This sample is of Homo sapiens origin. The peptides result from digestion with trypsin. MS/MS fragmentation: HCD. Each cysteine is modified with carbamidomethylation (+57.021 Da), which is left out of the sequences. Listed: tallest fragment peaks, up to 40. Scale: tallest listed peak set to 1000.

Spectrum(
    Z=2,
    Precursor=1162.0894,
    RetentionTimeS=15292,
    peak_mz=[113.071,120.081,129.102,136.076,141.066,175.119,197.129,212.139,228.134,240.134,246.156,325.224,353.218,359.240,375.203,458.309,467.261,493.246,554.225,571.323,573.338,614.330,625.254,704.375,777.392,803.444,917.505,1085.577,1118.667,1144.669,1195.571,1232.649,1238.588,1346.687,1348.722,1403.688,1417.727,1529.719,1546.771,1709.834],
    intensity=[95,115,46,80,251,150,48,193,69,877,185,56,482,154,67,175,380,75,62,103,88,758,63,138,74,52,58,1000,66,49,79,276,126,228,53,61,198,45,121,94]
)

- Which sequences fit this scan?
  #1 (carb)-PVLNFYEANFPANVMDVIAR (0.99)

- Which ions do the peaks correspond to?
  {"175.119": "y1", "246.156": "y2", "359.240": "y3", "458.309": "y4", "573.338": "y5", "704.375": "y6", "803.444": "y7", "1085.577": "y10", "1232.649": "y11", "1346.687": "y12", "1417.727": "y13", "1546.771": "y14", "1709.834": "y15", "141.066": "b1", "240.134": "b2", "353.218": "b3", "467.261": "b4", "614.330": "b5", "777.392": "b6", "1238.588": "b10", "113.071": "a1", "212.139": "a2", "325.224": "a3", "228.134": "internal-LN", "375.203": "internal-LNF", "554.225": "internal-NFYE", "120.081": "imm F", "136.076": "imm Y"}

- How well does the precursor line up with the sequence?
  The calculated value is m/z 1162.0806, and the resulting error is +7.6 ppm.